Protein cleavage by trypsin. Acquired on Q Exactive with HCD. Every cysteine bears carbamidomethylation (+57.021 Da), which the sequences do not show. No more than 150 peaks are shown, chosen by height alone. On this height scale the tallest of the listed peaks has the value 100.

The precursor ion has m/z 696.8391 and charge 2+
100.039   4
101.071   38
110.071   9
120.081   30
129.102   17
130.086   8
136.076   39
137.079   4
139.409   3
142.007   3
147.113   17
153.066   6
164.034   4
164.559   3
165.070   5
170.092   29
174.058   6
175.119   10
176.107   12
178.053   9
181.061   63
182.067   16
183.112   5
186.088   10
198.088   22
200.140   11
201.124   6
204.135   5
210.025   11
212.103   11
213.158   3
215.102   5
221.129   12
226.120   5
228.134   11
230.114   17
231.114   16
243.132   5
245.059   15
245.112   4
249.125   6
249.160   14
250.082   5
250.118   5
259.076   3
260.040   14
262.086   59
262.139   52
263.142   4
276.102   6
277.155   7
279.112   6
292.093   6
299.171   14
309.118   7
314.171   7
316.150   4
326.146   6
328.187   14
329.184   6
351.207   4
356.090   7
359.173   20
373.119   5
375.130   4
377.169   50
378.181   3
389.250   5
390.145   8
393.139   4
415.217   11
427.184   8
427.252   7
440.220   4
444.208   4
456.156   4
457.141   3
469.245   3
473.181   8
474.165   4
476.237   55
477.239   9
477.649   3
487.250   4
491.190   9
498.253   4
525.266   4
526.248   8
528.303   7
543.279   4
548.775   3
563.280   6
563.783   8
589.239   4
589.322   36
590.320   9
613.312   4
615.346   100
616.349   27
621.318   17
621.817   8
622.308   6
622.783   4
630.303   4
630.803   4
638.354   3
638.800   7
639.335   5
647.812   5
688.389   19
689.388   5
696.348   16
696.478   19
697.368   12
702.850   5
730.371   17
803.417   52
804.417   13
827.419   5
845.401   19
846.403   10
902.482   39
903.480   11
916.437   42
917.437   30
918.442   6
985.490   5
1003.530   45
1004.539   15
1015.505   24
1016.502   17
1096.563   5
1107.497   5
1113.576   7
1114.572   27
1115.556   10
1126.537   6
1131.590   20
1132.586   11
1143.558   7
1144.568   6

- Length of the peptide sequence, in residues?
  Residue count: 12.

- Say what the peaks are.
  101.071: Q immonium
129.102: y1-H2O
130.086: y1-NH3
147.113: y1
198.088: b2-CH4SO
245.059: b2-NH3
245.112: y2-NH3
262.086: b2
262.139: y2
263.142: y2 iso1
314.171: int VDV
316.150: int TVD
326.146: b3-CH4SO
328.187: int DVI
329.184: int QTV
373.119: b3-NH3
377.169: y3
390.145: b3
415.217: int TVDV
444.208: int QTVD
473.181: b4-H2O
474.165: b4-NH3
476.237: y4
477.239: y4 iso1
491.190: b4
589.322: y5
590.320: y5 iso1
630.803: y11-H2O++
688.389: y6
689.388: y6 iso1
803.417: y7
804.417: y7 iso1
902.482: y8
903.480: y8 iso1
1003.530: y9
1004.539: y9 iso1
1113.576: y10-H2O
1114.572: y10-NH3
1131.590: y10
1132.586: y10 iso1

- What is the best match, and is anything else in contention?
  NM(ox)QTVDVIVDDK, 0.99

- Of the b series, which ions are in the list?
  b2, b3 and b4.

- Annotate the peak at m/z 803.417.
  m/z 803.417 is due to y7, that is, the last 7 residues (DVIVDDK), charge 1+.

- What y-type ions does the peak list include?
  y1, y2, y3, y4, y5, y6, y7, y8, y9 and y10.

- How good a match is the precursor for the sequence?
  With a calculated m/z of 696.8374, the error comes to +2.4 ppm.